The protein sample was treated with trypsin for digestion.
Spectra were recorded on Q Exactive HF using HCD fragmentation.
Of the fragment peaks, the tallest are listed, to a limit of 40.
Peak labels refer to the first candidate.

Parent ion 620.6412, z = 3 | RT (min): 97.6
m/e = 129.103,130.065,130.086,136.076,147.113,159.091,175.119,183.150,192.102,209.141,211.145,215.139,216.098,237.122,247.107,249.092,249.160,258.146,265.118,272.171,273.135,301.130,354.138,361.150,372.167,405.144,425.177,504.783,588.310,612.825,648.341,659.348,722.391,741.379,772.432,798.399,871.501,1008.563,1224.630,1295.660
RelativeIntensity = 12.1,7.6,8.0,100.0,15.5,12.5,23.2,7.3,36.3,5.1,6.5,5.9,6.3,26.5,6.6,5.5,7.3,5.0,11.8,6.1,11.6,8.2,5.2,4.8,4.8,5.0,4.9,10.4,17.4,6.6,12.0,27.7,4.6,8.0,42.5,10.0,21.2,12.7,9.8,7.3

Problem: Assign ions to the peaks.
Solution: y1 = 175.119 | y5 = 588.310 | y6 = 659.348 | y7 = 772.432 | y8 = 871.501 | y9 = 1008.563 | y9++ = 504.783 | y11 = 1224.630 | y11++ = 612.825 | y12++ = 648.341 | y13++ = 741.379 | y14++ = 798.399 | b2 = 265.118 | b2-H2O = 247.107 | b3-H2O = 361.150 | a2 = 237.122 | TN internal = 216.098 | NW-CO internal = 273.135 | NW internal = 301.130 | NWA internal = 372.167 | ASEH internal = 425.177 | immonium Y = 136.076 | immonium W = 159.091

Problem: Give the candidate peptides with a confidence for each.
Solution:
1. YTNWASEHVLAGNLER (0.99)

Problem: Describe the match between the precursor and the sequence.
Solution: Compared with the calculated m/z (620.6393), the error amounts to +3.0 ppm.

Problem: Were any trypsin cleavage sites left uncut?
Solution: No site was missed.